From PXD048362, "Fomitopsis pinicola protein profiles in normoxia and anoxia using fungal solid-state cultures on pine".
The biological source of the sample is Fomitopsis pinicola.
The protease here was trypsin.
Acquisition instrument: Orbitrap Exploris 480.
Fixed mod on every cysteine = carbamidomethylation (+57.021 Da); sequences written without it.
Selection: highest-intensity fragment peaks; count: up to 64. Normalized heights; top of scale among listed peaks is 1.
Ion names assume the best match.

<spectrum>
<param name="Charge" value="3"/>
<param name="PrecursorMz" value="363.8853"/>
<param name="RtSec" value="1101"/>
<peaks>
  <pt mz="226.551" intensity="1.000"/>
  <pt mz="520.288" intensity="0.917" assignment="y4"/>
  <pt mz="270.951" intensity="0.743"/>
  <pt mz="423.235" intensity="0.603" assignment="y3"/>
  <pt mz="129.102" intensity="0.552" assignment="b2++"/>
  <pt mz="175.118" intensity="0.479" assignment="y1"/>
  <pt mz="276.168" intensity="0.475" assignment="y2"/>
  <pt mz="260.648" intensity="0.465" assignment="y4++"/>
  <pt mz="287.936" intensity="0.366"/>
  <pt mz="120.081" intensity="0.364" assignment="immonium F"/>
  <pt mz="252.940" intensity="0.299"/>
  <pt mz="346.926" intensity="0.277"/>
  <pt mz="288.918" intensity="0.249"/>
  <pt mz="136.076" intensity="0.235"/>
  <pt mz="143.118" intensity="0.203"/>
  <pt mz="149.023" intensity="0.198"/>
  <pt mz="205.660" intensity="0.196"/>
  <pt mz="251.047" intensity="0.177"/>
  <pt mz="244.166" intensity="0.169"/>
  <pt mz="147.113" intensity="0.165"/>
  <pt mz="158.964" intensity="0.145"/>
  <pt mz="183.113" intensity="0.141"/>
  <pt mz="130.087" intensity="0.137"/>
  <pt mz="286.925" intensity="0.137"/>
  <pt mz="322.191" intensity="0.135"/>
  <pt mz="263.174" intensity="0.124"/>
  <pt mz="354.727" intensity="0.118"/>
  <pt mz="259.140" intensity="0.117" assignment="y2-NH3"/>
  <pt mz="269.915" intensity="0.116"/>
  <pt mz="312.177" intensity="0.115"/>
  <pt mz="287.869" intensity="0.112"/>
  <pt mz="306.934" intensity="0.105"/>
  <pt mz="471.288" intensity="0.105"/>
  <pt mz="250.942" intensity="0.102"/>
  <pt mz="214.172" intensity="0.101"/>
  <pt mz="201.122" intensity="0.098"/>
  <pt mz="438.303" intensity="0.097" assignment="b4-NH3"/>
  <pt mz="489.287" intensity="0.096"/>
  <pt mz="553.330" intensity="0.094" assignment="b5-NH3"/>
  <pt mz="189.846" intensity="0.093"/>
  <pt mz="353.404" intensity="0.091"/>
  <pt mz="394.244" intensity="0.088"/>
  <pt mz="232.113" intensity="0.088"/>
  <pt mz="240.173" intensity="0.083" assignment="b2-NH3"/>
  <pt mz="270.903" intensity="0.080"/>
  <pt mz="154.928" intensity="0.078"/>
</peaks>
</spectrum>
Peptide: KKVVDPFTR
Match probability: 0.99
Modified residues: none
Elemental formula: C50H84N14O13
Precursor mass error: -0.1 ppm
Matched intensity: 39%
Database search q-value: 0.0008
Neutral mass: 1088.634 Da